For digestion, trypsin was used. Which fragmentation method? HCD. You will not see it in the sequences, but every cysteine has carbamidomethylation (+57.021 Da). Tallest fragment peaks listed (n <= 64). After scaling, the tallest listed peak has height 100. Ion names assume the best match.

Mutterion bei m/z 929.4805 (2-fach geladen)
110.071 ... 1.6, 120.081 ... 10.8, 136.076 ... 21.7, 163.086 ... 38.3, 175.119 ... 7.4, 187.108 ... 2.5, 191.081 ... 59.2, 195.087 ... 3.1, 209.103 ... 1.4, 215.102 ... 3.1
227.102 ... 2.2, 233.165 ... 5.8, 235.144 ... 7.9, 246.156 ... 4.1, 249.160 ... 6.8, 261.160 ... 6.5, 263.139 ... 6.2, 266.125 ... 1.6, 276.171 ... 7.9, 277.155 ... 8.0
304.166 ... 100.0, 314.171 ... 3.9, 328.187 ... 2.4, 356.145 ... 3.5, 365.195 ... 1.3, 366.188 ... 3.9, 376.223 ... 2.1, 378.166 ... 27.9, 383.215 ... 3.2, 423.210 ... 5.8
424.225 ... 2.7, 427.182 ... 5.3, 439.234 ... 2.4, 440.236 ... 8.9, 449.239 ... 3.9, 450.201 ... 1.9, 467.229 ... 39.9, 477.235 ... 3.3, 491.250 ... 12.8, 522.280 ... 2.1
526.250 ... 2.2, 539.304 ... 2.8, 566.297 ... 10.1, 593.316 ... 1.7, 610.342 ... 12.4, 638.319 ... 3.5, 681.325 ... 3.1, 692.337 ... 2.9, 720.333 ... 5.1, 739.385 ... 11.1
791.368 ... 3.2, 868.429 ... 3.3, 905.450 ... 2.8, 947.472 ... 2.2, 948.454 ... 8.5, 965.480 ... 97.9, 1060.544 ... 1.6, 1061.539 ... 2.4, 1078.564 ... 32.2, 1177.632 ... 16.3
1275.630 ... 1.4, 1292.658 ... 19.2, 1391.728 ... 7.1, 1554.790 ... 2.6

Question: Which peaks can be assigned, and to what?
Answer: 175.119 = y(1) +R, 246.156 = y(2) +A, 383.215 = y(3) +H, 440.236 = y(4) +G, 539.304 = y(5) +V, 610.342 = y(6) +A, 739.385 = y(7) +E, 868.429 = y(8) +E, 965.480 = y(9) +P, 1078.564 = y(10) +L, 1177.632 = y(11) +V, 1292.658 = y(12) +D, 1391.728 = y(13) +V, 1554.790 = y(14) +Y, 191.081 = b(1) +(+43.01)-F, 304.166 = b(2) +I, 467.229 = b(3) +Y, 566.297 = b(4) +V, 681.325 = b(5) +D, 366.188 = y(3)-NH3, 423.210 = y(4)-NH3, 522.280 = y(5)-NH3, 593.316 = y(6)-NH3, 947.472 = y(9)-H2O, 948.454 = y(9)-NH3, 1060.544 = y(10)-H2O, 1061.539 = y(10)-NH3, 1275.630 = y(12)-NH3, 638.319 = y(12)-NH3++, 163.086 = a(1), 276.171 = a(2), 439.234 = a(3), 187.108 = int. VD-CO, 195.087 = int. GH, 209.103 = int. HA, 215.102 = int. VD, 227.102 = int. PE, 235.144 = int. YV-CO, 249.160 = int. IY-CO, 263.139 = int. YV, 266.125 = int. GHA, 277.155 = int. IY, 314.171 = int. VDV, 328.187 = int. DVL, 356.145 = int. PEE, 365.195 = int. AVGH, 376.223 = int. IYV, 378.166 = int. YVD, 427.182 = int. PEEA, 477.235 = int. YVDV, 491.250 = int. IYVD, 526.250 = int. PEEAV, 110.071 = imm(H), 120.081 = imm(F), 136.076 = imm(Y)

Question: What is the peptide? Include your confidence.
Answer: (+43.01)-FIYVDVLPEEAVGHAR
Estimated confidence: 99%
Alternatives: -

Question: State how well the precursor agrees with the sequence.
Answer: With a calculated m/z of 929.4783, the error comes to +2.3 ppm.

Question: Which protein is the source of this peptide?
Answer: SAM and SH3 domain-containing protein 3 (SASH3, O75995), residues 226 to 241.

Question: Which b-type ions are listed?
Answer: b1, b2, b3, b4 and b5.